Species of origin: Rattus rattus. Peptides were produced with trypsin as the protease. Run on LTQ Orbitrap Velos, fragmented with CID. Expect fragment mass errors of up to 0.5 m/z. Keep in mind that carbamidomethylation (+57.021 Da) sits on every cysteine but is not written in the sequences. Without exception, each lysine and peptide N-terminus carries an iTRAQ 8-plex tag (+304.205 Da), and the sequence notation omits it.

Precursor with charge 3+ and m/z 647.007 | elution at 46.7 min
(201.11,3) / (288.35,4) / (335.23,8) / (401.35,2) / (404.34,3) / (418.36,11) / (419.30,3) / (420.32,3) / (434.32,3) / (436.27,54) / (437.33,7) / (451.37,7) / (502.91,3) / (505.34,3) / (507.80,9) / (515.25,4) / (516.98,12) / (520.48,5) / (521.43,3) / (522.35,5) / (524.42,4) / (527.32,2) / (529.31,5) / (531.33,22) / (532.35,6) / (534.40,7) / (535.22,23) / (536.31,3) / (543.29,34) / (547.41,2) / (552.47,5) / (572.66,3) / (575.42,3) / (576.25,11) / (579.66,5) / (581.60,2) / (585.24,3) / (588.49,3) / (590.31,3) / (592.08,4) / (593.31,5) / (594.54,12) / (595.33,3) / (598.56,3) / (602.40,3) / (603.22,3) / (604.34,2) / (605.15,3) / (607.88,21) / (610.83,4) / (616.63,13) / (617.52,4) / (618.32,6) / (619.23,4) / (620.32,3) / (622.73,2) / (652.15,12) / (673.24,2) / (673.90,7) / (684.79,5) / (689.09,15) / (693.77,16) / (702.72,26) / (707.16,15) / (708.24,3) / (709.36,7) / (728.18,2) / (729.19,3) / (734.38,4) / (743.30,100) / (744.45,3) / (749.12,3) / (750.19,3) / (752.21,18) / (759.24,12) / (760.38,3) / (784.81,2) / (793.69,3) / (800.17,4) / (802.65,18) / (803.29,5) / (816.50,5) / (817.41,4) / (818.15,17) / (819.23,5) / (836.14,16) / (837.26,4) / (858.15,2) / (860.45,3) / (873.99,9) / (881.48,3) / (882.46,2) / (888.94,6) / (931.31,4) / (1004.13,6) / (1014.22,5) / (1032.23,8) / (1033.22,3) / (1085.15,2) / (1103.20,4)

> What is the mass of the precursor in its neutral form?
1937.999 Da; that is (m/z − 1.00728) times 3.

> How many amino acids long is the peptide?
A total of 15 residues.

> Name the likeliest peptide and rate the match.
#1 LLVEDGTAEATVTCR | almost certain

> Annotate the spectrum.
- 335.23: y2
- 436.27: y3
- 535.22: y4
- 707.16: y6
- 836.14: y7
- 418.36: b1
- 531.33: b2
- 759.24: b4
- 516.98: b7^2+
- 616.63: b9^2+
- 652.15: b10^2+
- 702.72: b11^2+
- 507.80: b7-H2O^2+
- 543.29: b8-H2O^2+
- 607.88: b9-H2O^2+
- 693.77: b11-H2O^2+
- 743.30: b12-H2O^2+
- 873.99: b14-H2O^2+
- 602.40: a3
- 752.21: b12^2+ or y14-H2O^2+
- 419.30: b1 isotope
- 437.33: y3 isotope
- 532.35: b2 isotope
- 536.31: y4 isotope
- 708.24: y6 isotope
- 760.38: b4 isotope
- 837.26: y7 isotope